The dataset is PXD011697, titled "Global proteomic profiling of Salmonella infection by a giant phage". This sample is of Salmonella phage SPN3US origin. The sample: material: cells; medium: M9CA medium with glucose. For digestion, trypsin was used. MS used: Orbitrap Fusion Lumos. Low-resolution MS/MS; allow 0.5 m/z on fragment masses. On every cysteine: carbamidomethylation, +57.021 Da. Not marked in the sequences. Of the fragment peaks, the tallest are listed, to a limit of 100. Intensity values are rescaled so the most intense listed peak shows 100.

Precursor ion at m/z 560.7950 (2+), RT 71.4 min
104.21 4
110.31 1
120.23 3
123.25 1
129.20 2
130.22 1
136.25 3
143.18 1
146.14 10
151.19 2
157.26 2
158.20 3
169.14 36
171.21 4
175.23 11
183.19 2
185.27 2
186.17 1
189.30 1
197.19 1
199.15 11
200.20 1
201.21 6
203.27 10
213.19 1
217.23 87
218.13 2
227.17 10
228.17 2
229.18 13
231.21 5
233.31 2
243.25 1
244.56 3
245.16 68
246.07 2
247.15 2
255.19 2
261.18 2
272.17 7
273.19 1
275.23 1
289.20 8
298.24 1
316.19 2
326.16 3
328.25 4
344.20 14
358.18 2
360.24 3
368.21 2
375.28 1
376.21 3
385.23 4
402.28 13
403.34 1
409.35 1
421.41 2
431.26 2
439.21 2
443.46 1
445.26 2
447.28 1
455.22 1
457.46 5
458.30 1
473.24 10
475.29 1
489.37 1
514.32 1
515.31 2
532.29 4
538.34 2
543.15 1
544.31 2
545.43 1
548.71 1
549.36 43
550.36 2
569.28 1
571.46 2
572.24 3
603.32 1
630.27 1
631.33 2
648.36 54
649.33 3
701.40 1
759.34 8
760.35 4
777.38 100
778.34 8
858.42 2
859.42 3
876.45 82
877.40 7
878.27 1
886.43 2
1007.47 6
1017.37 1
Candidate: [Acetyl]-AMVEVFLNR, probability 75%
Precursor neutral mass: 1119.575 Da
Ions assigned: 175.23 (y1+ +R), 289.20 (y2+ +N), 402.28 (y3+ +L), 549.36 (y4+ +F), 648.36 (y5+ +V), 777.38 (y6+ +E), 876.45 (y7+ +V), 1007.47 (y8+ +M), 245.16 (b2+ +[Acetyl]-AM), 344.20 (b3+ +V), 473.24 (b4+ +E), 572.24 (b5+ +V), 158.20 (y1-NH3+), 272.17 (y2-NH3+), 385.23 (y3-NH3+), 532.29 (y4-NH3+), 631.33 (y5-NH3+), 859.42 (y7-NH3+), 227.17 (b2-H2O+), 326.16 (b3-H2O+), 217.23 (a2+), 104.21 (immonium M), 120.23 (immonium F), 403.34 (y3+ 13C), 550.36 (y4+ 13C), 649.33 (y5+ 13C), 778.34 (y6+ 13C), 877.40 (y7+ 13C)